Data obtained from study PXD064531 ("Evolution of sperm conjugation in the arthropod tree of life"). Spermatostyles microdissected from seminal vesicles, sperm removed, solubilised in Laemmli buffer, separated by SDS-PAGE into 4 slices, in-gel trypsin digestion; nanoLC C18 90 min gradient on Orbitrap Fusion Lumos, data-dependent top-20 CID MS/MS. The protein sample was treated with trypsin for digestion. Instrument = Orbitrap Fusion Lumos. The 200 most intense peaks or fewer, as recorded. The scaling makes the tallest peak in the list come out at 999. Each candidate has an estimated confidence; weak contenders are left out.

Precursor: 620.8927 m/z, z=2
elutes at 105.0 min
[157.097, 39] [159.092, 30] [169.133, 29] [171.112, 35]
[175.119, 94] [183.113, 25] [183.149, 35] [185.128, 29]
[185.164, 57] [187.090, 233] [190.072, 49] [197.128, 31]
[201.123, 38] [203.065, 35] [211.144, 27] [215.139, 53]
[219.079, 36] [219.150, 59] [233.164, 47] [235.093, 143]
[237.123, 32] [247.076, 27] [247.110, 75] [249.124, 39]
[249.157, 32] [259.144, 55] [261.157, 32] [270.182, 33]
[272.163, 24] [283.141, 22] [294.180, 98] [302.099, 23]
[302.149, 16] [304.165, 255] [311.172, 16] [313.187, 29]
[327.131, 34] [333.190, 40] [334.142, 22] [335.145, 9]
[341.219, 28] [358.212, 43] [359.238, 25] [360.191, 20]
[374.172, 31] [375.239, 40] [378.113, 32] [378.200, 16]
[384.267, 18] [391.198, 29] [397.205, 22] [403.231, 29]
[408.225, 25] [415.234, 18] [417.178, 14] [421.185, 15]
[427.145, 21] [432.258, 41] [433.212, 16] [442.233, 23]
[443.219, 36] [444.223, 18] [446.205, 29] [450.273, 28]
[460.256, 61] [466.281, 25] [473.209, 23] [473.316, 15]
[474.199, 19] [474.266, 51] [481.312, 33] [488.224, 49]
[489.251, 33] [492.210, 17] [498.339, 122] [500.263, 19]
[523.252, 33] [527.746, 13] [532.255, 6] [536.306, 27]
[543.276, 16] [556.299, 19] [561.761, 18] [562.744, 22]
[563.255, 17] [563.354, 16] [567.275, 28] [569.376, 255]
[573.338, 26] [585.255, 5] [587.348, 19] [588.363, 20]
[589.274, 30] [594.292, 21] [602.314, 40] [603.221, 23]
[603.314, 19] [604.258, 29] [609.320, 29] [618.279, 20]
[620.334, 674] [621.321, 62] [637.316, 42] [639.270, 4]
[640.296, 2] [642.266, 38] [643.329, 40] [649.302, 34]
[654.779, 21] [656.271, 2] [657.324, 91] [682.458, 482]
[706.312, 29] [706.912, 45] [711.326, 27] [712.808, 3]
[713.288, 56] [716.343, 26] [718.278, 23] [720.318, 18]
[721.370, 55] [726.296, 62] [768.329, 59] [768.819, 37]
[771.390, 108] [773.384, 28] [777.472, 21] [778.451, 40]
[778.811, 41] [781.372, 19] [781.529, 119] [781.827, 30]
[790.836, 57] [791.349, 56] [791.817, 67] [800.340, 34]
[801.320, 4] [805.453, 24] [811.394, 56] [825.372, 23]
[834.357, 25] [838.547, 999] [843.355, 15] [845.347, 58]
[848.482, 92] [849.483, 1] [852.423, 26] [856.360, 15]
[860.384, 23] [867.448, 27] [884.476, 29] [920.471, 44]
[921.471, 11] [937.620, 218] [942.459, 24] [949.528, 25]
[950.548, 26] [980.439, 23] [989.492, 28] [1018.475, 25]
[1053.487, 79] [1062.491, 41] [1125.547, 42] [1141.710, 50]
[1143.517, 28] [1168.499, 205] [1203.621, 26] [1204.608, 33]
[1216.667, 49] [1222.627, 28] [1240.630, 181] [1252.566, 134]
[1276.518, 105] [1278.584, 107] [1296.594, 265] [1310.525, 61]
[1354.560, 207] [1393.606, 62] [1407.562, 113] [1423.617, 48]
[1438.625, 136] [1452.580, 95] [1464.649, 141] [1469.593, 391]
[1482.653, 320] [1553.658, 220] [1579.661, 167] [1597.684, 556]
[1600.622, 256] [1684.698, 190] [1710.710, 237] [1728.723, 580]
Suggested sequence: VGFVGVLAPLIR [99%]
Precursor mass error: +0.4 ppm | Intensity explained: 22% | Cleavages seen: 9 of 11 | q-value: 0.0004 | Residues whose order the peaks leave open: P9-I11
Matched peaks: y1 175.119, y4 498.339, y5 569.376, y6 682.458, y7 781.529, y8 838.547, y9 937.620, y11 1141.710, b2 157.097, b3 304.165, b4 403.231, b5 460.256, y4-NH3 481.312, a4 375.239, a5 432.258, GVL internal 270.182, GVLA internal 341.219